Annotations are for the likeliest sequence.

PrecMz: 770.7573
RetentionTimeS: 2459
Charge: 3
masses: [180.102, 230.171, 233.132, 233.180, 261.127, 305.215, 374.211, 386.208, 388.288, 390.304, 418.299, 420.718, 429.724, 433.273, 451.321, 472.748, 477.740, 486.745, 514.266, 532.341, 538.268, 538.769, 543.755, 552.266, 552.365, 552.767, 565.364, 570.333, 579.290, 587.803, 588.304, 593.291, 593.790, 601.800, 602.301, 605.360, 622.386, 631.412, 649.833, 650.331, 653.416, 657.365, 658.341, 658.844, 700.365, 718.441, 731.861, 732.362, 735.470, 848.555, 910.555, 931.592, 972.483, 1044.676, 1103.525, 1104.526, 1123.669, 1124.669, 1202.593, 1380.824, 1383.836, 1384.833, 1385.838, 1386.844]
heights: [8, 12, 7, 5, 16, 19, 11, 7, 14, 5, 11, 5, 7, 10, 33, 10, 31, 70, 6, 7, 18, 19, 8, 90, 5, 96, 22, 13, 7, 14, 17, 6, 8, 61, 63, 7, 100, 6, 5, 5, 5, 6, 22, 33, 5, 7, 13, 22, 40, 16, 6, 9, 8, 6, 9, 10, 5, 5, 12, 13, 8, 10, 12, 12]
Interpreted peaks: 233.13 (internal IM(+15.99)-CO), 261.13 (internal IM(+15.99)), 305.22 (intact tag), 374.21 (internal IM(+15.99)L), 386.21 (b4(2+)), 420.72 (b5-H2O(2+)), 429.72 (b5(2+)), 433.27 (b1), 451.32 (y1), 477.74 (b6-H2O(2+)), 486.75 (b6(2+)), 543.76 (b7-NH3(2+)), 552.27 (b7(2+)), 552.77 (b7(2+) 13C), 565.36 (y2), 570.33 (b2), 593.29 (b8-NH3(2+)), 593.79 (b8-NH3(2+) 13C), 601.80 (b8(2+)), 602.30 (b8(2+) 13C), 605.36 (y3-NH3), 622.39 (y3), 649.83 (b9-NH3(2+)), 650.33 (b9-NH3(2+) 13C), 657.37 (b3), 658.34 (b9(2+)), 658.84 (b9(2+) 13C), 718.44 (y4-NH3), 731.86 (b10(2+)), 732.36 (b10(2+) 13C), 735.47 (y4), 848.56 (y5), 931.59 (y6-CH4SO), 972.48 (b6), 1044.68 (y7-CH4SO), 1103.53 (b7), 1104.53 (b7 13C), 1202.59 (b8)
ID: (+304.21)-QHSNSNMVIM(+15.99)LIGNK(+304.21), high, 99%
Modified residues: a TMTpro tag on the N-terminus, oxidation on M10 and a TMTpro tag on K15 | Formula: C86[13C]14H170N24[15N]4O29S2 | Mass error: +0.9 ppm | Intensity explained: 79% | Backbone bonds with an ion: 14 of 14 | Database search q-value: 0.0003 | Source protein: Ras-related protein Rab-2A (RAB2A, P61019) | Species: Homo sapiens | Measured neutral mass: 2309.250 Da
Probably mixed in: (+304.21)-INVSGLTTK(+304.21), 2+, precursor 770.98. Ions: 532.34 (b2), 552.37 (y2), 631.41 (b3), 653.42 (y3), 910.56 (y6), 1123.67 (y8)

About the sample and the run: Biological source: Homo sapiens. Thermal proteome profiling of 20 childhood B cell precursor acute lymphoblastic leukemia cell lines was used to detect functional proteoform groups from peptide melting curves and to link proteoform thermal stability to drug sensitivity. Each TMTpro 16-plex set combines eight heating temperatures (41–63 °C) of two cell lines and was deeply fractionated by HiRIEF before LC-MS/MS. Peptides were produced with trypsin as the protease. Spectra from Q Exactive HF, fragmentation method HCD.